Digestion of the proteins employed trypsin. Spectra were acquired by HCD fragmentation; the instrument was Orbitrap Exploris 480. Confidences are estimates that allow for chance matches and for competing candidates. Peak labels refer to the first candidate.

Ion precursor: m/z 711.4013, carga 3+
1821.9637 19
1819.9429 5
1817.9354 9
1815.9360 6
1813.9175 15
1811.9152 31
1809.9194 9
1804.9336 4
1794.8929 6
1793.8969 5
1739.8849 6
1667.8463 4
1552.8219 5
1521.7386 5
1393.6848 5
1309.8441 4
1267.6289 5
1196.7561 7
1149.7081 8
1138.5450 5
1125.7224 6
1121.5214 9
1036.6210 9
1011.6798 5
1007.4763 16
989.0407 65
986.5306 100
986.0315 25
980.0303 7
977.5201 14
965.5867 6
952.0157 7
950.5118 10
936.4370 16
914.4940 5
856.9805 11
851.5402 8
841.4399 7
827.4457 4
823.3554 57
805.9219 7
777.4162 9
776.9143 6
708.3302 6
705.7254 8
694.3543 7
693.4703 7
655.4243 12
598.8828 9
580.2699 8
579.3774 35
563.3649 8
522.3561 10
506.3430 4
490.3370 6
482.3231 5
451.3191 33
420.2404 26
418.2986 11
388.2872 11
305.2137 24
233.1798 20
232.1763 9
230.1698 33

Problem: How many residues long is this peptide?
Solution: The peptide is 11 residues long.

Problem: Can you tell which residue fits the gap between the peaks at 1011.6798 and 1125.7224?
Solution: The spacing of 114.0426 matches asparagine (N), whose residue mass is 114.0429.

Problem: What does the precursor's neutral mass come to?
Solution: The neutral mass is 2131.182 Da, from (m/z − 1.00728) × 3.

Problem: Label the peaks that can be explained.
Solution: 305.2137 [whole tag], 420.2404 [b_1], 451.3191 [y_1], 506.3430 [y_4 2+], 522.3561 [y_2], 563.3649 [y_5 2+], 579.3774 [y_3], 580.2699 [b_2], 598.8828 [y_6 2+], 655.4243 [y_7 2+], 705.7254 [prec-NH3 3+], 708.3302 [b_3], 777.4162 [b_8 2+], 805.9219 [b_9 2+], 823.3554 [b_4], 841.4399 [b_10 2+], 856.9805 [y_10 2+], 936.4370 [b_5], 1007.4763 [b_6], 1011.6798 [y_4], 1121.5214 [b_7], 1125.7224 [y_5], 1196.7561 [y_6], 1309.8441 [y_7]

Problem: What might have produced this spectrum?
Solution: (+304.21)-DC(+57.02)QDIANK(+304.21)GAK(+304.21)
Probability correct: 99%
Runners-up: nothing close

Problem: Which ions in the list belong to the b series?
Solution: b1, b2, b3, b4, b5, b6, b7, b8, b9 and b10.

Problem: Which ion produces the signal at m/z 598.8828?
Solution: At m/z 598.8828: y_6 2+, corresponding to the last 6 residues (ANKGAK), charge 2+.

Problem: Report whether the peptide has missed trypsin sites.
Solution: Missed cleavages: 1; C-terminal to K8.